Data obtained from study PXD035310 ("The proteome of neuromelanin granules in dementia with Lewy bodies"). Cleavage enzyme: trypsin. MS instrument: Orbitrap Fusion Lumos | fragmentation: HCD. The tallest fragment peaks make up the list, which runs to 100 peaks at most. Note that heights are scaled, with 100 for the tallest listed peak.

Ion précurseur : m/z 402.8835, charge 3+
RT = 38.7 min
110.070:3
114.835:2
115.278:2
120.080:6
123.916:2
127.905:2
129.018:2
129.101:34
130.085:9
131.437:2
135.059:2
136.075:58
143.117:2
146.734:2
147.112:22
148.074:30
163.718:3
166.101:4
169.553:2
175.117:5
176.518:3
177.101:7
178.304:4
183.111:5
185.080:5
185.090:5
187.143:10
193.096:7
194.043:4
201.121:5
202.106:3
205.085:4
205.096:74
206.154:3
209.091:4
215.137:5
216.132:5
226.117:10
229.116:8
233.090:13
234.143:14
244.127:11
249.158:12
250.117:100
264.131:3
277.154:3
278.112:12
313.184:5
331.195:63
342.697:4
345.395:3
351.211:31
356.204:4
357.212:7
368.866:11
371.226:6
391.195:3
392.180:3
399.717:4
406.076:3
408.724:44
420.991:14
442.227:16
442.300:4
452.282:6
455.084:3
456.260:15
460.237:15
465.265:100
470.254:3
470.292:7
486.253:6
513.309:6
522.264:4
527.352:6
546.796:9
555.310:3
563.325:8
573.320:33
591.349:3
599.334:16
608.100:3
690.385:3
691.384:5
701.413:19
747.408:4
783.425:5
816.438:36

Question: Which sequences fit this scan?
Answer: (cam)-GYLDKLEPSK, probability 85% / none of these, probability 15%

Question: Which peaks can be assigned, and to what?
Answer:
y1-H2O: 129.10
y1-NH3: 130.09
immonium Y: 136.08
y1: 147.11
y3 2+: 166.10
internal-PS: 185.09
internal-LD-CO: 201.12
y2-H2O: 216.13
internal-LD: 229.12
y2: 234.14
internal-DK: 244.13
internal-YL-CO: 249.16
a2: 250.12
internal-YL: 277.15
b2: 278.11
y3-H2O: 313.18
y3: 331.20
y6-NH3 2+: 342.70
y6 2+: 351.21
internal-LDK: 357.21
internal-KLE: 371.23
b3: 391.20
internal-YLD: 392.18
y7-H2O 2+: 399.72
y7 2+: 408.72
y4-H2O: 442.23
y8-H2O 2+: 456.26
y4: 460.24
y8 2+: 465.27
internal-LDKL: 470.29
internal-DKLE: 486.25
y9 2+: 546.80
y5-H2O: 555.31
y5: 573.32
y6: 701.41
y7: 816.44

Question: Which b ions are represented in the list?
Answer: b2 and b3.